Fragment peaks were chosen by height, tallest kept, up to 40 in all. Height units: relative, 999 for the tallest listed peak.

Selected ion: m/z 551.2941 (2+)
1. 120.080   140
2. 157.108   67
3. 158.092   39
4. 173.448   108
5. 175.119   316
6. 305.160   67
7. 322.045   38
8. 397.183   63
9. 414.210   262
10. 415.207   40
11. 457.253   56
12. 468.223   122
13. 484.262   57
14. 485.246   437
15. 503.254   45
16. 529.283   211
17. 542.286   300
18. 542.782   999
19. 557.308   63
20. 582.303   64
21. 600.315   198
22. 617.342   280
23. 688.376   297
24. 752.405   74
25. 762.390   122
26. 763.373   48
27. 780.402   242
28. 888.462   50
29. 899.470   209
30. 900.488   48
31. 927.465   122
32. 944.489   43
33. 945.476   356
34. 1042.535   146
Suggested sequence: RGAQ(+0.98)APPTFR, good, 95%
PTMs: deamidation on Q4; Elemental formula: C48H76N16O14; Calculated monoisotopic mass: 1100.5727 Da; Precursor error: +0.9 ppm; Explained intensity: 87%; Cleavages seen: 7 of 9; Taxon: Homo sapiens
Peak assignments:
1. 120.080   140 = imm(F)
2. 157.108   67 = y1-H2O
3. 158.092   39 = y1-NH3
4. 173.448   108 = ?
5. 175.119   316 = y1
6. 305.160   67 = y2-NH3
7. 322.045   38 = ?
8. 397.183   63 = b4-NH3
9. 414.210   262 = b4
10. 415.207   40 = ?
11. 457.253   56 = a5
12. 468.223   122 = b5-NH3
13. 484.262   57 = ?
14. 485.246   437 = b5
15. 503.254   45 = y4-NH3
16. 529.283   211 = ?
17. 542.286   300 = precursor-H2O(2+)
18. 542.782   999 = precursor-NH3(2+)
19. 557.308   63 = ?
20. 582.303   64 = b6
21. 600.315   198 = y5-NH3
22. 617.342   280 = y5
23. 688.376   297 = y6
24. 752.405   74 = a8
25. 762.390   122 = b8-H2O
26. 763.373   48 = b8-NH3
27. 780.402   242 = b8
28. 888.462   50 = y8
29. 899.470   209 = a9
30. 900.488   48 = ?
31. 927.465   122 = b9
32. 944.489   43 = ?
33. 945.476   356 = y9
34. 1042.535   146 = ?

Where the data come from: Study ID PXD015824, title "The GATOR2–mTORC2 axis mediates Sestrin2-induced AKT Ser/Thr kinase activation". The sample material stems from Homo sapiens. Sample details: strain: HepG2; material: cell lysate; extract: anti-Flag pull-down; time: 24 h after adenovirus. The protein sample was treated with trypsin for digestion. Instrument used: Orbitrap Fusion. Fragmentation used: HCD.